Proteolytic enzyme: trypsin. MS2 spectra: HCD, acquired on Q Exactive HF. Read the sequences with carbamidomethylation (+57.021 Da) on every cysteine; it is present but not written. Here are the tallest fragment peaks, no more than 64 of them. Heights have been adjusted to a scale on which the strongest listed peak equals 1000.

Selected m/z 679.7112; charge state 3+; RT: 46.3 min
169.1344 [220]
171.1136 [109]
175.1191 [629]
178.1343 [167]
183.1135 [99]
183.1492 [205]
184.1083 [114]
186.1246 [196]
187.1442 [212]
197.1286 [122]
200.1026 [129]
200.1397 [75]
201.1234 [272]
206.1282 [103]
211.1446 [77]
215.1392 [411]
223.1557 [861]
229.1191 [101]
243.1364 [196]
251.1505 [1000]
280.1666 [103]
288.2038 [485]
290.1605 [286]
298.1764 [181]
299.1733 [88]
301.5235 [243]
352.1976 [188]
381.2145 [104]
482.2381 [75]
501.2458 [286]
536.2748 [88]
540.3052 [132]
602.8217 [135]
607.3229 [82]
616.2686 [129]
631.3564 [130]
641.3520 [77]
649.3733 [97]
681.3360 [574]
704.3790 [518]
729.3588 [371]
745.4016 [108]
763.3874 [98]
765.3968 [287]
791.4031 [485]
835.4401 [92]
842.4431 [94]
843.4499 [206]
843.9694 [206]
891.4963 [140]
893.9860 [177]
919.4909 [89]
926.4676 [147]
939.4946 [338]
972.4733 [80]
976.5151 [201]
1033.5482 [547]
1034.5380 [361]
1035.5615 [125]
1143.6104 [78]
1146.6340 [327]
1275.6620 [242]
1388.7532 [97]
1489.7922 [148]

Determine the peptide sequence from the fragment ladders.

A neutral mass of 2036.112 Da follows from the precursor at m/z 679.7112 with charge 3+.

y ladder, read from the C-terminal end, beginning with water plus a proton (19.018):
y1 175.1191: +156.1013 = R
y? 536.2748: +361.1557 = an unassigned stretch
y? 607.3229: +71.0481 = A
y? 704.3790: +97.0561 = P
y? 791.4031: +87.0241 = S
y? 919.4909: +128.0878 = K
y? 976.5151: +57.0242 = G
y? 1033.5482: +57.0331 = G
y? 1146.6340: +113.0858 = L/I
y? 1275.6620: +129.0280 = E
y? 1388.7532: +113.0912 = L/I
y? 1489.7922: +101.0390 = T
From the final y ion to the whole peptide (MH+): 547.33 = an unassigned stretch

The b series is read from the N-terminus and starts from a proton (1.007):
b2 251.1505: +250.1432 = a gap that fits H + L/I (order open)
b3 352.1976: +101.0471 = T
b? 649.3733: +297.1757 = an unassigned stretch
b? 891.4963: +242.1230 = a gap that fits E + L/I, or K + N (order open)

Joining the ladders at b 352.1976 and y 1489.7922: 196.14 = a gap that fits P + V (order open)

Sequence with mass gaps: (250.1432 Da)T(196.14 Da)TLELGGKSPA(361.1557 Da)R. L is written for L/I.

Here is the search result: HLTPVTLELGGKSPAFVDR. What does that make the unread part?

- HL: calculated 250.143, observed 250.1432
- PV: calculated 196.121, observed 196.14
- FVD: calculated 361.164, observed 361.1557
Total: 2036.105 Da calculated, 2036.112 Da from the precursor.

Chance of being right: 99%
Peak labels: y1 at 175.12, y4 at 536.27, y5 at 607.32, y6 at 704.38, y7 at 791.40, y8 at 919.49, y9 at 976.52, y10 at 1033.55, y11 at 1146.63, y12 at 1275.66, y13 at 1388.75, y14 at 1489.79, y14^2 at 745.40, y16^2 at 843.45, y17^2 at 893.99, b2 at 251.15, b3 at 352.20, b6 at 649.37, b8 at 891.50, b6-18 at 631.36, a2 at 223.16, int(PV-28) at 169.13, int(LG) at 171.11, int(VT-18) at 183.11, int(GK) at 186.12, int(LT-28) at 187.14, int(PV) at 197.13, int(VT) at 201.12, int(LT) at 215.14, int(TPV-18) at 280.17, int(TPV) at 298.18, int(PVTLE) at 540.31